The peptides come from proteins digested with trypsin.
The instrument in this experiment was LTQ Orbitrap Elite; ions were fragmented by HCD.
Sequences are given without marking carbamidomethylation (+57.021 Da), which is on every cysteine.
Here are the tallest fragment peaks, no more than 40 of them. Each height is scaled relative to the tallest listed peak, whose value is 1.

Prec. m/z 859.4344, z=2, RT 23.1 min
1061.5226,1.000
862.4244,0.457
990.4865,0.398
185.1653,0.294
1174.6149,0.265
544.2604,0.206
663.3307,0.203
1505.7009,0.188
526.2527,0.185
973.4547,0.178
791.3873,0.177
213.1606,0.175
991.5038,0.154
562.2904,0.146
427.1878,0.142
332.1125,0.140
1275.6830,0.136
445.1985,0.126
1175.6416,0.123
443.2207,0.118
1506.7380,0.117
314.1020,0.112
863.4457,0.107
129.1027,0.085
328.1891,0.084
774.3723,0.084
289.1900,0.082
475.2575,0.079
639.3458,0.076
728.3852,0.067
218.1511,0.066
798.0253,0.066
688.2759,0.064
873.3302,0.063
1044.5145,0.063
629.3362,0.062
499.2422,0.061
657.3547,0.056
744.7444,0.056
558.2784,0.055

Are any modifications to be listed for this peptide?
No modifications to list.

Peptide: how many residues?
17 amino acid residues.

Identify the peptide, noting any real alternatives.
LVDDTIAQAQTSGEAAK
Match confidence: 0.99

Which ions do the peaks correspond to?
129.10 [y1-H2O+], 185.17 [a2+], 213.16 [b2+], 218.15 [y2+], 289.19 [y3+], 314.10 [internal-DDT-H2O], 328.19 [b3+], 332.11 [internal-DDT], 443.22 [b4+], 475.26 [y5+], 526.25 [b5-H2O+], 544.26 [b5+], 562.29 [y6+], 629.34 [y13-H2O++], 639.35 [b6-H2O+], 657.35 [b6+], 663.33 [y7+], 728.39 [b7+], 774.37 [y8-NH3+], 791.39 [y8+], 862.42 [y9+], 973.45 [y10-NH3+], 990.49 [y10+], 1044.51 [y11-NH3+], 1061.52 [y11+], 1174.61 [y12+], 1505.70 [y15+]

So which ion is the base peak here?
m/z 1061.5226 is y11+: the last 11 residues (AQAQTSGEAAK), charge 1+.

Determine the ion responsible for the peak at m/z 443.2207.
Ion b4+ is the peak at m/z 443.2207: the first 4 residues (LVDD), charge 1+.